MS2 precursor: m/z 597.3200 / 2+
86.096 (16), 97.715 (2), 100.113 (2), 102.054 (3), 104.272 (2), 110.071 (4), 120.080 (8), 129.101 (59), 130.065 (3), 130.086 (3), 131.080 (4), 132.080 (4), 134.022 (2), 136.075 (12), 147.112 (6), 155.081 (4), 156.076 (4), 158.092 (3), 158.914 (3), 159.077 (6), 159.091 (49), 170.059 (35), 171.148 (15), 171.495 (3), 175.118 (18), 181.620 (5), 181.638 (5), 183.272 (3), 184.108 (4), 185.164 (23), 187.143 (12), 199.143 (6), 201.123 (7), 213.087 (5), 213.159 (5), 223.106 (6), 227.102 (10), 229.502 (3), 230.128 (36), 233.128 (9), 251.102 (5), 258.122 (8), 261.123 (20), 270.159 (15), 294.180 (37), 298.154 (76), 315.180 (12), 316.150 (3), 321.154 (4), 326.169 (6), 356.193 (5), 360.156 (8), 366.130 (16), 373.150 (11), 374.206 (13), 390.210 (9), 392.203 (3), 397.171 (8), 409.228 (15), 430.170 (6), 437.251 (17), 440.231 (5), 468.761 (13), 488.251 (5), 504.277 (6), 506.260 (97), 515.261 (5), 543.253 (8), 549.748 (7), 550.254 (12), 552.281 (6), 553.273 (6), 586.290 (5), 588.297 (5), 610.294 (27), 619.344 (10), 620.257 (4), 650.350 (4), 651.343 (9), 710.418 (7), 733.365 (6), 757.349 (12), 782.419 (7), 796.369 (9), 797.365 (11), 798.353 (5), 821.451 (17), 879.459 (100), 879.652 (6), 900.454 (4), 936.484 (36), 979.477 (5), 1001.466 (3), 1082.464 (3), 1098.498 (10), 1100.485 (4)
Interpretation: WKPYIPDFK (confident, 99%)
PTMs: none
Molecular formula: C61H84N12O13
Theoretical neutral mass: 1192.6281 Da
Precursor error: -2.2 ppm
Cleavages seen: 6 of 8
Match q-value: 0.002
Observed mass: 1192.625 Da
Residues whose order the peaks leave open: P3-Y4, P6-D7
Fragment matches:
86.096 immonium L/I
120.080 immonium F
129.101 y1-H2O
130.086 y1-NH3
136.075 immonium Y
147.112 y1
159.091 immonium W
294.180 y2
298.154 b2-NH3
315.180 b2
326.169 int. IPD
360.156 int. PDF
374.206 int. PYI
440.231 y7^2
488.251 y4-H2O
504.277 y8^2
506.260 y4
515.261 b8-H2O^2
586.290 int. PYIPD
619.344 y5
879.459 y7
900.454 b7

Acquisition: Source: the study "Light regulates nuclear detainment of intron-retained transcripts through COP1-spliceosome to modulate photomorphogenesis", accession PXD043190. The sample was prepared from Arabidopsis thaliana. The sample: genotype: DCS2 overexpression (YFP tag); treatment: immunoprecipitation bait DCS2 (YFP tag). The digesting enzyme was trypsin. Run on Orbitrap Fusion, fragmented with HCD.